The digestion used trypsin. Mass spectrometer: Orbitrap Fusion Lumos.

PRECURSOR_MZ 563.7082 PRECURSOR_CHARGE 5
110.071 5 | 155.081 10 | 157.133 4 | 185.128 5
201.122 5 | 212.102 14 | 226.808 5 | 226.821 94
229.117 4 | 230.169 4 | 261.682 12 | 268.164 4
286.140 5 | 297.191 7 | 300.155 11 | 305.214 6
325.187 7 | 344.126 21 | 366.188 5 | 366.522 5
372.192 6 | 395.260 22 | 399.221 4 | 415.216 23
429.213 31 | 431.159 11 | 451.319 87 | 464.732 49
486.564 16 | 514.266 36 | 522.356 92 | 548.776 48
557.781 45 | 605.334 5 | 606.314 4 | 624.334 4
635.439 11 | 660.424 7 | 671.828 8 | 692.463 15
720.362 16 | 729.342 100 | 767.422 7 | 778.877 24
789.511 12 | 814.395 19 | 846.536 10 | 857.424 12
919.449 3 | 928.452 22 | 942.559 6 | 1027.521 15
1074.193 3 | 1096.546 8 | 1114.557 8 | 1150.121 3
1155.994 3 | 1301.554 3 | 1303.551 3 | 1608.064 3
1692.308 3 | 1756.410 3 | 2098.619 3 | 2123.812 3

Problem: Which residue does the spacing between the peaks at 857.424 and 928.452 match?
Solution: Delta = 71.028; match: alanine (A) (residue mass 71.037).

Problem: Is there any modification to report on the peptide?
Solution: Yes; a TMTpro tag on the N-terminus and a TMTpro tag on K21.

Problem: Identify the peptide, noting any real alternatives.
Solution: (tmtpro)-HYDHAVSPMDVALDIGPGLAK(tmtpro), 0.99

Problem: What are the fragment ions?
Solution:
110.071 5 [imm. H] | 155.081 10 [internal-GP] | 157.133 4 [internal-AL-CO] | 185.128 5 [internal-AL]
201.122 5 [internal-LD-CO] | 212.102 14 [internal-GPG] | 226.808 5 [n/a] | 226.821 94 [n/a]
229.117 4 [internal-LD] | 230.169 4 [n/a] | 261.682 12 [y2 2+] | 268.164 4 [internal-IGP]
286.140 5 [internal-DVA] | 297.191 7 [n/a] | 300.155 11 [internal-ALD] | 305.214 6 [cleaved tag]
325.187 7 [internal-IGPG] | 344.126 21 [internal-PMD] | 366.188 5 [n/a] | 366.522 5 [n/a]
372.192 6 [b7 3+] | 395.260 22 [y5 2+] | 399.221 4 [internal-DVAL] | 415.216 23 [n/a]
429.213 31 [b4 2+] | 431.159 11 [internal-SPMD] | 451.319 87 [y1] | 464.732 49 [b5 2+]
486.564 16 [b10 3+] | 514.266 36 [b6 2+] | 522.356 92 [y2] | 548.776 48 [b7-H2O 2+]
557.781 45 [b7 2+] | 605.334 5 [b2] | 606.314 4 [b8 2+] | 624.334 4 [n/a]
635.439 11 [y3] | 660.424 7 [n/a] | 671.828 8 [b9 2+] | 692.463 15 [y4]
720.362 16 [b3] | 729.342 100 [b10 2+] | 767.422 7 [n/a] | 778.877 24 [b11 2+]
789.511 12 [y5] | 814.395 19 [b12 2+] | 846.536 10 [y6] | 857.424 12 [b4]
919.449 3 [b14-H2O 2+] | 928.452 22 [b5] | 942.559 6 [n/a] | 1027.521 15 [b6]
1074.193 3 [n/a] | 1096.546 8 [b7-H2O] | 1114.557 8 [b7] | 1150.121 3 [n/a]
1155.994 3 [n/a] | 1301.554 3 [n/a] | 1303.551 3 [n/a] | 1608.064 3 [n/a]
1692.308 3 [n/a] | 1756.410 3 [n/a] | 2098.619 3 [n/a] | 2123.812 3 [n/a]